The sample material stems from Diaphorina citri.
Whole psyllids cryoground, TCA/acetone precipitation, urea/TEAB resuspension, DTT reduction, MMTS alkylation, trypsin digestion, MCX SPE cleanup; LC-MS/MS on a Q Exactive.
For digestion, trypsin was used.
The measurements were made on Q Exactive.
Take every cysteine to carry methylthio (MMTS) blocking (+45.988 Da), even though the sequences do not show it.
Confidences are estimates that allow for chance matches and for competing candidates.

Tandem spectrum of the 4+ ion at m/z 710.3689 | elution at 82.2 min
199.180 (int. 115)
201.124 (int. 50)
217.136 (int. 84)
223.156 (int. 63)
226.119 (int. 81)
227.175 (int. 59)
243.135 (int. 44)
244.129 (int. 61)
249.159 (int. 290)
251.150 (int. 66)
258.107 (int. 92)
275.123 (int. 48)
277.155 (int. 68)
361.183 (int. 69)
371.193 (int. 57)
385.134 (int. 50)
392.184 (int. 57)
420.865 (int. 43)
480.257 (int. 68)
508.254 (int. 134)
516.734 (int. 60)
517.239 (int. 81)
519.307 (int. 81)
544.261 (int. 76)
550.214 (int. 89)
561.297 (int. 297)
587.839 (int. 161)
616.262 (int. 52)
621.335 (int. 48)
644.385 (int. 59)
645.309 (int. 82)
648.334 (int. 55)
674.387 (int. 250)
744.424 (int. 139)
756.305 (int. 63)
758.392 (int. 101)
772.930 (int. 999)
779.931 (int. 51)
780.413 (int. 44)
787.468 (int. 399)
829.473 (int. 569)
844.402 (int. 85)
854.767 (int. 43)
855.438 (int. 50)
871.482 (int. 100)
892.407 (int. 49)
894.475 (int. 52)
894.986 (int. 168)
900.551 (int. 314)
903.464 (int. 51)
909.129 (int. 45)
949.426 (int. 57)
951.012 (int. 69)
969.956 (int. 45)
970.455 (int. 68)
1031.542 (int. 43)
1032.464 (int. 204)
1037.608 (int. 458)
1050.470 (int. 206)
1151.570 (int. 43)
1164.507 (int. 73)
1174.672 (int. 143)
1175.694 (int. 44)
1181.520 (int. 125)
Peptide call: LYDKQEDGTMLGAELHHILISLGER
Probability: 99%
Formula: C124H200N34O40S
Calculated mass: 2837.4382 Da
Precursor error: +2.9 ppm
Bonds covered: 19 of 24
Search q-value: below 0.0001
Protein match: Myosin light chain alkali (LOC103508000, A0A1S3CZ62)
Protein's organism: Diaphorina citri
Neutral mass: 2837.446 Da
Peak assignments:
  772.930 y14²⁺
  829.473 y15²⁺
  1037.608 y9
  787.468 y7
  900.551 y8
  561.297 y5
  249.159 a2
  674.387 y6
  1050.470 b9
  1032.464 b9-H2O
  894.986 y16²⁺
  587.839 y10²⁺
  1174.672 y10
  744.424 y13²⁺
  1181.520 b10
  199.180 int IL-CO
  258.107 int QE
  519.307 y9²⁺
  361.183 y3
  970.455 b17²⁺ iso1
  277.155 b2
  251.150 int LH
  223.156 int LH-CO
  244.129 int DK
  516.734 b9-H2O²⁺
  644.385 y11²⁺
  227.175 int IL
  392.184 b3
  949.426 b8
  371.193 int LGAE
  648.334 b5
  201.124 int IS
  892.407 b7
  275.123 int HH
  909.129 y24³⁺
  969.956 b17²⁺
  243.135 int EL
  854.767 y23³⁺
  1031.542 y19²⁺
  1151.570 y21-NH3²⁺